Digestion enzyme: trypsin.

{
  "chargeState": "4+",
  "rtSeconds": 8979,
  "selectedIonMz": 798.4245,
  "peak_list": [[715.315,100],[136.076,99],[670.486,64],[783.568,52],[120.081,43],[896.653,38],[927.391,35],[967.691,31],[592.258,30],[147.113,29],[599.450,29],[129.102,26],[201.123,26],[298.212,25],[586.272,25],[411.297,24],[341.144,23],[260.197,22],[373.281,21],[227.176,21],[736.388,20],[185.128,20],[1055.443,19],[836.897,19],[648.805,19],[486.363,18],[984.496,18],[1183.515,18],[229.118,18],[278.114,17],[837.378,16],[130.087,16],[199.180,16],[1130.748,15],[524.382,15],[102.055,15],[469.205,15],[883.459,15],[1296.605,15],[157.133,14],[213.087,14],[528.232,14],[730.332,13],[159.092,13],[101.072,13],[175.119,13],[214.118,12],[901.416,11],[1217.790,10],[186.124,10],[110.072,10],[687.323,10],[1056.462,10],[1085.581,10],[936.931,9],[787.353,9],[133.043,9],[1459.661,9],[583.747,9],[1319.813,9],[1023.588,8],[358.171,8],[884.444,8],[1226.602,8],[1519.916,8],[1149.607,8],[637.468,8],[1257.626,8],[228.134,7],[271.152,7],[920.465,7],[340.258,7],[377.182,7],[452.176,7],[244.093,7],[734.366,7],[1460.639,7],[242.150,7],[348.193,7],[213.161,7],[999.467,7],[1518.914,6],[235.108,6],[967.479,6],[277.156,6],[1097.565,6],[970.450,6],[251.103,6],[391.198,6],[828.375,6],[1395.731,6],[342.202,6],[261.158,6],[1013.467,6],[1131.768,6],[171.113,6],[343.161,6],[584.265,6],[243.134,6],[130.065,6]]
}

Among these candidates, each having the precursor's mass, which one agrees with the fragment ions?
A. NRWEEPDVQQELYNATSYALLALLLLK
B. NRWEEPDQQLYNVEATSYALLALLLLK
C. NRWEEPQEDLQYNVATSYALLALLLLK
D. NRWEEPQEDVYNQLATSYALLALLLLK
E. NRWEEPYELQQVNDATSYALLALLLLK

B fits best. Series b and y, matched ions: 19 for A, 29 for B, 18 for C, 18 for D and 18 for E.

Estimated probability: 99%
Annotation: 147.113: y1, 260.197: y2, 373.281: y3, 486.363: y4, 599.450: y5, 670.486: y6, 783.568: y7, 896.653: y8, 967.691: y9, 1130.748: y10, 1217.790: y11, 1518.914: y14, 271.152: b2, 229.118: b3²⁺, 586.272: b4, 715.315: b5, 927.391: b7, 1055.443: b8, 528.232: b8²⁺, 1183.515: b9, 592.258: b9²⁺, 1296.605: b10, 648.805: b10²⁺, 1459.661: b11, 730.332: b11²⁺, 787.353: b12²⁺, 836.897: b13²⁺, 901.416: b14²⁺, 936.931: b15²⁺, 129.102: y1-H2O, 130.087: y1-NH3, 583.747: b9-NH3²⁺, 828.375: b13-NH3²⁺, 687.323: a5, 157.133: int. AL-CO, 185.128: int. AL, 186.124: int. NV-CO, 199.180: int. LL-CO, 213.087: int. PD, 214.118: int. NV, 227.176: int. LL, 235.108: int. YA, 242.150: int. QL, 244.093: int. DQ, 251.103: int. SY, 277.156: int. LY, 278.114: int. YN, 298.212: int. ALL, 340.258: int. LLL, 341.144: int. PDQ, 343.161: int. NVE, 348.193: int. YAL, 377.182: int. YNV, 391.198: int. LYN, 411.297: int. LLAL, 469.205: int. PDQQ, 101.072: Imm-Q, 102.055: Imm-E, 136.076: Imm-Y, 159.092: Imm-W, 1519.916: y14 13C